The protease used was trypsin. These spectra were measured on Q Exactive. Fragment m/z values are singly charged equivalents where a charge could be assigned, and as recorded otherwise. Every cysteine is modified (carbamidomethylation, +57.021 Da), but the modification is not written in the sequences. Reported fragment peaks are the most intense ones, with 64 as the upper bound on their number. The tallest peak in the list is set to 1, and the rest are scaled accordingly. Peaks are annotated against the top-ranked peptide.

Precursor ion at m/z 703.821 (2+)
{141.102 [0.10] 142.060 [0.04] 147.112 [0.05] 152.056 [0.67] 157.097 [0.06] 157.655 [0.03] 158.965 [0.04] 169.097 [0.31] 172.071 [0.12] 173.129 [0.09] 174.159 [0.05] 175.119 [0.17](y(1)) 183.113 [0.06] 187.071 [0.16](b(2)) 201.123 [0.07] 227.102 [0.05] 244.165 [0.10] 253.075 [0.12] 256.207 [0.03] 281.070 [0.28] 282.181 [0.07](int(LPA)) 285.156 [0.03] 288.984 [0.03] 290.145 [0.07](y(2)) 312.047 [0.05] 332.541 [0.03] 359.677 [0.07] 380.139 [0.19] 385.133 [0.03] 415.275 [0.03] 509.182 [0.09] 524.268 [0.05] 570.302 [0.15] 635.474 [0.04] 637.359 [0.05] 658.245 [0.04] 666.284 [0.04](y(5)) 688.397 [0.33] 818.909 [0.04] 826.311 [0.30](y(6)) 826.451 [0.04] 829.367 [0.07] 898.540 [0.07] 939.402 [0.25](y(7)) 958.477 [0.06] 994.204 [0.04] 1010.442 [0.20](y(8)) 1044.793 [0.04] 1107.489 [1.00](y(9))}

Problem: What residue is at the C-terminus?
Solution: R, that is, arginine.

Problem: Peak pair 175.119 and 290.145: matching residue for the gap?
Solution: The spacing of 115.026 matches aspartate (D), whose residue mass is 115.027.

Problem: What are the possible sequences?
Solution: {"GELPAICFNDDR": "confident, 99%"}

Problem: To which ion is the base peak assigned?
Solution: What appears at m/z 1107.489 is y(9), namely the last 9 residues (PAICFNDDR), charge 1+.

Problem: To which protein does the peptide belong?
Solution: Uncharacterized helicase C28H8.3 (C28H8.3, Q09475), residues 1142 to 1153.